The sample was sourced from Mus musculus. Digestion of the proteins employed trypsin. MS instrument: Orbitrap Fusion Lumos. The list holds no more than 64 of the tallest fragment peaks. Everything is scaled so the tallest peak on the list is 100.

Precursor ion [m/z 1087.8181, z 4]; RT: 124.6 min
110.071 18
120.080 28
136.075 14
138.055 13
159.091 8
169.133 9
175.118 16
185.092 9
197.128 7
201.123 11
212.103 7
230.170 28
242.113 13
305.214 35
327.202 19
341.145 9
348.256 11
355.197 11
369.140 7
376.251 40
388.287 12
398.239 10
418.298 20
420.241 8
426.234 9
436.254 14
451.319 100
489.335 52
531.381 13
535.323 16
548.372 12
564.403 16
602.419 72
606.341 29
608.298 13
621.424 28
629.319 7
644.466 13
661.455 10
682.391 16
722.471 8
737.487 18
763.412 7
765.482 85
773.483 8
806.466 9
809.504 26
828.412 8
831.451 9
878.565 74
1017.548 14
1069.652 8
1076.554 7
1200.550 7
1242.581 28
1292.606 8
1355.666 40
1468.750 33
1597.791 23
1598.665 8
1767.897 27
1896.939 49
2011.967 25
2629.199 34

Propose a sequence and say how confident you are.
[TMTpro]-ATEPQNC[Carbamidomethyl]HLIEGLEN[Deamidated]GSEDIDILPSGLAFISTGLK[TMTpro], 90%

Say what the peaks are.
[(110.07, "immonium H"), (120.08, "immonium F"), (185.09, "internal PS"), (201.12, "internal IS"), (242.11, "internal PSG"), (305.21, "tag ion"), (348.26, "a1"), (355.20, "internal LPSG"), (376.25, "b1"), (426.23, "internal PSGLA"), (451.32, "y1"), (564.40, "y2"), (606.34, "b3"), (621.42, "y3"), (722.47, "y4"), (809.50, "y5"), (831.45, "b5"), (1069.65, "y7"), (1200.55, "b19^2"), (1242.58, "b8"), (1355.67, "b9"), (1468.75, "b10"), (1597.79, "b11"), (1767.90, "b13"), (1896.94, "b14"), (2011.97, "b15")]

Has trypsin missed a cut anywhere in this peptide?
None present.